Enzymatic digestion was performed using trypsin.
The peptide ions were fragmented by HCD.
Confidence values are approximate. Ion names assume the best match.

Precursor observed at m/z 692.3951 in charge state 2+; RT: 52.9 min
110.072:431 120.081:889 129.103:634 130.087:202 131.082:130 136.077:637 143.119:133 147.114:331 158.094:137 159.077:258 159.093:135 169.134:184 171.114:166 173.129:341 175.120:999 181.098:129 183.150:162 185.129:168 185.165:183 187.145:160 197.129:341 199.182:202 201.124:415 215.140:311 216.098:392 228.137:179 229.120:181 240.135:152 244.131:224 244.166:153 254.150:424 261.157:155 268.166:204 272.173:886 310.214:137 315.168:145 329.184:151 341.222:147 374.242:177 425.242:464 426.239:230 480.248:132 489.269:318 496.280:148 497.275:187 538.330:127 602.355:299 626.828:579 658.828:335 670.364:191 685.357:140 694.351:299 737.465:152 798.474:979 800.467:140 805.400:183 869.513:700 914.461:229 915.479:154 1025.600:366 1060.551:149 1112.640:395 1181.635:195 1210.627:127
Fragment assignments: 798.474 [y7], 869.513 [y8], 129.103 [y1-H2O], 425.242 [internal PVLD], 254.150 [b3-H2O], 1112.640 [y11], 1025.600 [y10], 147.114 [y1], 489.269 [y4], 602.355 [y5], 159.077 [b2], 244.131 [y2-NH3], 268.166 [internal VAP], 130.087 [y1-NH3], 497.275 [b6-H2O], 228.137 [internal GVA], 374.242 [y3], 261.157 [y2], 244.166 [a3], 315.168 [internal SGVA], 310.214 [internal PVL], 131.082 [a2], 538.330 [internal PVLDL]
Leading candidate: ASLSGVAPVLDLNK
Assignment confidence: 0.99
Modifications: none | Elemental formula: C61H106N16O20 | Calculated mass: 1382.7769 Da | Precursor mass error: -0.9 ppm | Explained intensity: 39% | Bonds covered: 10 of 13 | Measured neutral mass: 1382.776 Da | Residues whose order the peaks leave open: A1-S2, G5-V6, P8-V9